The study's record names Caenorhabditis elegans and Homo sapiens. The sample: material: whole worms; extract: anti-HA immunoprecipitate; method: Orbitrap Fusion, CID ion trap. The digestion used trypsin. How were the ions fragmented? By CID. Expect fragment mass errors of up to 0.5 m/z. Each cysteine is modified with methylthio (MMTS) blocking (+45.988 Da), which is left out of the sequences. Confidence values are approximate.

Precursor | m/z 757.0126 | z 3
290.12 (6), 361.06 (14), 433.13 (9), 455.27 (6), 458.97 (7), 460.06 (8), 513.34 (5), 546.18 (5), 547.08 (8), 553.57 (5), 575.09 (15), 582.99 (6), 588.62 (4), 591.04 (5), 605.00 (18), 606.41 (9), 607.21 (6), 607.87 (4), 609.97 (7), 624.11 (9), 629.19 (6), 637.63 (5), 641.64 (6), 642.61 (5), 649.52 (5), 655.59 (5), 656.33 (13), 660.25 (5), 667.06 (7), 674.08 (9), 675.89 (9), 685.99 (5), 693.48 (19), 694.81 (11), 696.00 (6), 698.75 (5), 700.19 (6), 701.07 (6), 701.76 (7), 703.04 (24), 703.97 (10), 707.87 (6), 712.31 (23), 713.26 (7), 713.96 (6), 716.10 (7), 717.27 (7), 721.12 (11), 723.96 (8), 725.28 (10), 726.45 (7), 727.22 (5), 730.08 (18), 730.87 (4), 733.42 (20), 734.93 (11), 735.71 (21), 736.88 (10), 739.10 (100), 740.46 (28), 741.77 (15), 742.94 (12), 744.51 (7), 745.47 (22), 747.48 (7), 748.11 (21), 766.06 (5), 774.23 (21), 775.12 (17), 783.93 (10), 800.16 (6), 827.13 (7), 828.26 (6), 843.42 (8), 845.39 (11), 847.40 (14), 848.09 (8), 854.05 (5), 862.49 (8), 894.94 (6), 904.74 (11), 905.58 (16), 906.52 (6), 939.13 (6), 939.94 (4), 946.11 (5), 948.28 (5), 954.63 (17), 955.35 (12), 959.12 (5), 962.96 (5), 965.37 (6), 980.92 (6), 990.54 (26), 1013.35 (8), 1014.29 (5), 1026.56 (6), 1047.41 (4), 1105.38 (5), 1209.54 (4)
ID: ADRDESSPYAAM(ox)LAAQDVADR with an M+1 precursor [0.90]
Modified residues: oxidation on M12; Molecular formula: C92H146N28O37S; Intensity explained: 33%; Bond coverage: 12 of 20; Neutral mass: 2268.016 Da (M+1 peak); Stretches of unproven order: A1-D2, R3-S6, S7-Y9, M12-L13, A15-Q16
What each peak is: 290.12 [y2]; 361.06 [y3]; 460.06 [y4]; 547.08 [b10++]; 575.09 [y5]; 588.62 [y11++]; 624.11 [y12++]; 674.08 [b6]; 694.81 [y19+++]; 703.04 [y6 or b13-H2O++]; 712.31 [b13++]; 739.10 [b14-H2O++ or b14-NH3++]; 748.11 [b14++]; 774.23 [y7]; 845.39 [y8]; 847.40 [b16++]; 904.74 [b17++]; 954.63 [b18++ or y18-H2O++]; 1047.41 [b20++]; 1105.38 [y10]